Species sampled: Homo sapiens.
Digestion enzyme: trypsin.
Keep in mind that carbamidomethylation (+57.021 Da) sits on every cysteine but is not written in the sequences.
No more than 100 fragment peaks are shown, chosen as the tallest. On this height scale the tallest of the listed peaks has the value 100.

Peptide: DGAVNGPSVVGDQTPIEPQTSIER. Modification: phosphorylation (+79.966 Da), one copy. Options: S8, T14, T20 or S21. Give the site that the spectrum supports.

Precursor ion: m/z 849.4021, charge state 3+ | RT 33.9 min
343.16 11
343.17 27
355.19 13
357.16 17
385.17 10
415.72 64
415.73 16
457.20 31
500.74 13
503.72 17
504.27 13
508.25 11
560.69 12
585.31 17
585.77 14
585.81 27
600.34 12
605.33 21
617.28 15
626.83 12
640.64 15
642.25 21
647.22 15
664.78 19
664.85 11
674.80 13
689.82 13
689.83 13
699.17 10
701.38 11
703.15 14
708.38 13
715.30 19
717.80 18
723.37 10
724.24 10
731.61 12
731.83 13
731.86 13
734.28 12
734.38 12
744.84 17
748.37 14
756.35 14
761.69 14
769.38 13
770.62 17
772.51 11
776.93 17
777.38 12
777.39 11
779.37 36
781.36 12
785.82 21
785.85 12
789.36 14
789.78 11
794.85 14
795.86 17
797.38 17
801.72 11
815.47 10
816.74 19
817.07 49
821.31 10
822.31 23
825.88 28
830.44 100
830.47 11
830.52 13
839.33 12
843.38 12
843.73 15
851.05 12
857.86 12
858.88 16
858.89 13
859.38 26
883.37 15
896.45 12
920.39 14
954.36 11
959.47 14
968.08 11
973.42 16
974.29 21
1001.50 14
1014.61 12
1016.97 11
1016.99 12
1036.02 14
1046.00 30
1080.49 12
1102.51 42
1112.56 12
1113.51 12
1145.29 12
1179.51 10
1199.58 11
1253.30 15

DGAVNGPSVVGDQT[Phospho]PIEPQTSIER, with T14 as the site. The site that agrees with b9 at 797.38, y14^2+ at 825.88 and b10 at 896.45 is T14 and not S8. T14, not T20, is consistent with y7^2+ at 415.72, y5 at 605.33 and y7 at 830.44. y7^2+ at 415.72, y5 at 605.33 and y7 at 830.44 will fit T14 but will not fit S21.

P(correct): 99%
Assigned peaks: b4 at 343.16 | y7^2+ at 415.72 | b5 at 457.20 | y4 at 504.27 | y10^2+ at 585.31 | y5 at 605.33 | y11-98^2+ at 626.83 | y13-98^2+ at 748.37 | b9-18 at 779.37 | b9 at 797.38 | parent-98^3+ at 816.74 | parent-98^3+ 13C at 817.07 | y14^2+ at 825.88 | y7 at 830.44 | parent-18^3+ at 843.38 | parent-17^3+ at 843.73 | b10 at 896.45 | y8 at 959.47 | y18^2+ at 1016.99 | y20^2+ at 1102.51 | b13-17 at 1179.51